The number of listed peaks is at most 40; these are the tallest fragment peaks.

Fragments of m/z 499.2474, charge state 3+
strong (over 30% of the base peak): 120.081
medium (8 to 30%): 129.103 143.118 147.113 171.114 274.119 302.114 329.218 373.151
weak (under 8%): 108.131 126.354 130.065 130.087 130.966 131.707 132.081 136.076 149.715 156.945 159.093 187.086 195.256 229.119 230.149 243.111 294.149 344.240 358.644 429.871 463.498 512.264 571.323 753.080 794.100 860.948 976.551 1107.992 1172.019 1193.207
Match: DWAVELFNQVM[+15.9949]K
Confidence: strong, 90%
Backbone bonds with an ion: 4 of 11 | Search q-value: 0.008 | Precursor neutral mass: 1494.720 Da
Peaks accounted for: 120.081 = imm F; 274.119 = a_2; 302.114 = b_2; 129.103 = y_1-18; 373.151 = b_3; 171.114 = internal AV; 147.113 = y_1; 143.118 = internal AV-28; 329.218 = y_3-64; 294.149 = y_2; 571.323 = y_5-64; 159.093 = imm W; 229.119 = internal VE; 230.149 = y_2-64; 243.111 = internal NQ; 130.087 = y_1-17

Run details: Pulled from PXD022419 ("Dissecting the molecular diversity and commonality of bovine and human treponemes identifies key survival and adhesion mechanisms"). Experimental condition: organism: Treponema pedis; material: cell pellet. Digestion of the proteins employed trypsin. MS used: Q Exactive.